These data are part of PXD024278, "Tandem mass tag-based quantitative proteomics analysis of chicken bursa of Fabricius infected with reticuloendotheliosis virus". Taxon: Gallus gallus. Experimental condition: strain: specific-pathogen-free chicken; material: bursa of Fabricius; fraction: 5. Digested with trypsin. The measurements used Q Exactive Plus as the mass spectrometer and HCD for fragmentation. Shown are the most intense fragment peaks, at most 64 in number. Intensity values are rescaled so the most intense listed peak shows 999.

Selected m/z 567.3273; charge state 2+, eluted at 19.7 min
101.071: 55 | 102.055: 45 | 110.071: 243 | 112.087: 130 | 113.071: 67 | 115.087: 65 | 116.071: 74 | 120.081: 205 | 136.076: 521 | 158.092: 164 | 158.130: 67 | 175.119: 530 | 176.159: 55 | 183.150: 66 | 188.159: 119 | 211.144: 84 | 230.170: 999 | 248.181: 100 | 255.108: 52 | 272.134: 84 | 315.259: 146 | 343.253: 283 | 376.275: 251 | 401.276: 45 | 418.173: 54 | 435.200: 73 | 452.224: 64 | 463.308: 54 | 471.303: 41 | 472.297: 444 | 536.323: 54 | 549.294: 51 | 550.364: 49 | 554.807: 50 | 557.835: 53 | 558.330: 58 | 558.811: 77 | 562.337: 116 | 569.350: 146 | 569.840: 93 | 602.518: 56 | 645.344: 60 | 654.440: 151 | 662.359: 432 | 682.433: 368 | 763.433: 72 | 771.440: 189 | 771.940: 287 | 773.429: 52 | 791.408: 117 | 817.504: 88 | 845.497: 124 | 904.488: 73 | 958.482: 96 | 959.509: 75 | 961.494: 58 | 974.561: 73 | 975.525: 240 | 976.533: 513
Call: [TMT6plex]-LEPLYNR
Posterior probability: 0.98
Lower-ranked matches: none
Molecular formula: C49[13C]4H85N12[15N]O14; Calculated mass: 1132.6443 Da; Mass error: -3.8 ppm; Matched intensity: 57%; Bond coverage: 6 of 6; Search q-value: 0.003; Taxon: Gallus gallus
Peak annotations: 102.055 Imm-E | 112.087 Imm-R-NH3 | 136.076 Imm-Y | 158.092 y1-NH3 | 175.119 y1 | 183.150 internal PL-CO | 211.144 internal PL | 230.170 whole tag | 272.134 y2-NH3 | 315.259 a1 | 343.253 b1 | 435.200 y3-NH3 | 452.224 y3 | 472.297 b2 | 558.330 parent-H2O^2 | 558.811 parent-NH3^2 | 569.350 b3 | 654.440 a4 | 662.359 y5 | 682.433 b4 | 791.408 y6 | 817.504 a5 | 845.497 b5